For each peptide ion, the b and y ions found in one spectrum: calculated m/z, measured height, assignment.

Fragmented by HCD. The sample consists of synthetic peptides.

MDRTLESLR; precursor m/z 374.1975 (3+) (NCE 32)
175.119	74	y(1)
188.121	1	y(3)^2
247.075	2	b(2)
252.615	2	b(4)^2
288.203	14	y(2)
375.235	72	y(3)
403.176	12	b(3)
437.759	50	y(7)^2
495.272	100	y(8)^2
504.278	48	y(4)
617.362	10	y(5)
718.409	16	y(6)
746.350	1	b(6)

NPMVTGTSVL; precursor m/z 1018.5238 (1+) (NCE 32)
212.103	67	b(2)
231.170	2	y(2)
343.143	100	b(3)
442.212	65	b(4)
543.260	23	b(5)
577.319	3	y(6)
600.281	10	b(6)
701.329	14	b(7)
788.361	5	b(8)
887.429	4	b(9)
904.481	6	y(9)

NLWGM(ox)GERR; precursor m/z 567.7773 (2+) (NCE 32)
175.119	99	y(1)
228.134	87	b(2)
259.146	5	y(4)^2
331.220	100	y(2)
361.174	6	y(6)^2
414.214	43	b(3)
454.214	44	y(7)^2
471.235	14	b(4)
510.756	15	y(8)^2
517.284	13	y(4)
618.270	4	b(5)
721.341	21	y(6)
804.334	5	b(7)
907.420	13	y(7)
960.436	10	b(8)

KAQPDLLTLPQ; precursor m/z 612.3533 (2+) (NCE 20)
147.076	1	y(1)
200.139	1	b(2)
244.129	100	y(2)
328.198	4	b(3)
357.213	6	y(3)
425.251	2	b(4)
434.250	1	b(8)^2
458.261	1	y(4)
490.792	2	b(9)^2
539.319	3	b(10)^2
540.278	1	b(5)
571.345	2	y(5)
653.362	3	b(6)
684.429	1	y(6)
766.446	5	b(7)
867.493	7	b(8)
896.509	2	y(8)
980.578	78	b(9)